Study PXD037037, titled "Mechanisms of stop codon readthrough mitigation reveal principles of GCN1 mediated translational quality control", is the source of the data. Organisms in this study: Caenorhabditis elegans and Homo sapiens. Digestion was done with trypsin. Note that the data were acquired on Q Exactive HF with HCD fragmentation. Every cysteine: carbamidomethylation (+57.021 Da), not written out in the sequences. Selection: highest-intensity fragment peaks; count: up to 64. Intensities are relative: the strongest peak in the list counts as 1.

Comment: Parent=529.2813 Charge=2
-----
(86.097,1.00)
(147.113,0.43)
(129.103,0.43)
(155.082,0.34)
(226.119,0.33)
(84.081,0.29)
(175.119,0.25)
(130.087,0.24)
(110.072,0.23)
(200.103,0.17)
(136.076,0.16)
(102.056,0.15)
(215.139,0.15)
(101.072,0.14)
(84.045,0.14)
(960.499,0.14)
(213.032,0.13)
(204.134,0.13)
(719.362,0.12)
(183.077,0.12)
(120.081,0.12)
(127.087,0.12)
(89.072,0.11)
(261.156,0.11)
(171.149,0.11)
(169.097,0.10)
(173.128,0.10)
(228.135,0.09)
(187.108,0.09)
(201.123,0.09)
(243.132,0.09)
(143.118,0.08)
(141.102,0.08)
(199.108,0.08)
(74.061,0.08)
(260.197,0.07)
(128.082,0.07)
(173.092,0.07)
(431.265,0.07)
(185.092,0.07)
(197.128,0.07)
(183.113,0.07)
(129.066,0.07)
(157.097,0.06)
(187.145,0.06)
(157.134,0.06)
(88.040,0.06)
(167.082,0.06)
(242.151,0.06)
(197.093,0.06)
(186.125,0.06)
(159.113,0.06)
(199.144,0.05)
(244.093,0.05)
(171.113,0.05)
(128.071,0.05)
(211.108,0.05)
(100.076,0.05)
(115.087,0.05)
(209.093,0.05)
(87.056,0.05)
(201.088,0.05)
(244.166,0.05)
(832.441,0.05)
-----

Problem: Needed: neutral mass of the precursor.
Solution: The value is 1056.548 Da, the product of (m/z − 1.00728) and 2.

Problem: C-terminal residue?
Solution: K (lysine).

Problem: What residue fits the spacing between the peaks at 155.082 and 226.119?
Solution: The gap amounts to 71.037; the matching residue is alanine (A) at residue mass 71.037.

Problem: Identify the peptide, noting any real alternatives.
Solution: PGALSEDQLK (confident, 99%)

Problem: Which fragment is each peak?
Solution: 84.045 imm(E-H2O) | 84.081 imm(K-NH3) | 86.097 imm(L/I) | 88.040 imm(D) | 101.072 imm(Q) | 102.056 imm(E) | 127.087 a2 | 129.103 y1-H2O | 130.087 y1-NH3 | 147.113 y1 | 155.082 b2 | 226.119 b3 | 242.151 GAL internal | 260.197 y2 | 719.362 y6 | 832.441 y7 | 960.499 y9

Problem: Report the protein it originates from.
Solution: Small COPII coat GTPase SAR1 (sar-1, Q23445, Caenorhabditis elegans), residues 135 to 144.